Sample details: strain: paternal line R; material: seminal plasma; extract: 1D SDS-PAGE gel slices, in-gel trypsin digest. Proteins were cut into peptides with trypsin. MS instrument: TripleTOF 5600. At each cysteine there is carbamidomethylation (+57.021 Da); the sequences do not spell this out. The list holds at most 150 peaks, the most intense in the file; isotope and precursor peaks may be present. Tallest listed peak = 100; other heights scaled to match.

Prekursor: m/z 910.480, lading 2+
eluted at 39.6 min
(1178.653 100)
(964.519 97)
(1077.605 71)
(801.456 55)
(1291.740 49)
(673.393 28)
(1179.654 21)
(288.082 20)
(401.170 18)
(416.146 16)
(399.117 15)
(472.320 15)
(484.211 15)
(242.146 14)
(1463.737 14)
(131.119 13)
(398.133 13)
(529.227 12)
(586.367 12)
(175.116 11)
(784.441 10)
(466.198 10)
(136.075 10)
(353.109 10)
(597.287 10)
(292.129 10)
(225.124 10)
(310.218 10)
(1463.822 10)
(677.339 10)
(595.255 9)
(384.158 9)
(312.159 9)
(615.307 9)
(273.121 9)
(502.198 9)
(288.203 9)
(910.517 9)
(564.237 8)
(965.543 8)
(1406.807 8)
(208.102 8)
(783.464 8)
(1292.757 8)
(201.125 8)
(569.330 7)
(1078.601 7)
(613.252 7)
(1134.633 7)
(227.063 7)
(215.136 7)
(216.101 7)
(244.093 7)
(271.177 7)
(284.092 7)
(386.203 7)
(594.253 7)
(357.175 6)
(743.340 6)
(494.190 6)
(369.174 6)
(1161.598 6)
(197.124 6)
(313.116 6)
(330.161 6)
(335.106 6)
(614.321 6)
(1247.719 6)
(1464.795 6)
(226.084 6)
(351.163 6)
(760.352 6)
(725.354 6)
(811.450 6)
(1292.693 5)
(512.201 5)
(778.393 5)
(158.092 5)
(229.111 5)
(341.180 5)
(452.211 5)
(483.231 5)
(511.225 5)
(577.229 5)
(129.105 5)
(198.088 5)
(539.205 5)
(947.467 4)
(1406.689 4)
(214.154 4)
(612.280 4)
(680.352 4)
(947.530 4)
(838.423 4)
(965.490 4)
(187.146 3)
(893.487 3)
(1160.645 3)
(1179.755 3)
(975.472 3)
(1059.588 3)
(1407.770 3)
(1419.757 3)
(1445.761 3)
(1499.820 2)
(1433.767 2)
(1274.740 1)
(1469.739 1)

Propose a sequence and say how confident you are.
LQDGDLTLYQSNAILR (confidence 99%)

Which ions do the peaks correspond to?
1178.653: y10; 964.519: y8; 1077.605: y9; 801.456: y7; 1291.740: y11; 673.393: y6; 1179.654: y10 iso1; 288.082: int. DGD; 472.320: y4; 242.146: b2; 529.227: b5; 586.367: y5; 175.116: y1; 784.441: y7-NH3; 136.075: imm. Y; 292.129: int. YQ; 225.124: b2-NH3; 288.203: y2; 569.330: y5-NH3; 1078.601: y9 iso1; 215.136: int. LT; 244.093: int. QD; 271.177: y2-NH3; 386.203: int. SNAI; 357.175: b3; 725.354: b7-H2O; 512.201: b5-NH3; 158.092: y1-NH3; 214.154: a2; 838.423: b8-H2O; 1160.645: y10-H2O; 1059.588: y9-H2O; 1445.761: y13-H2O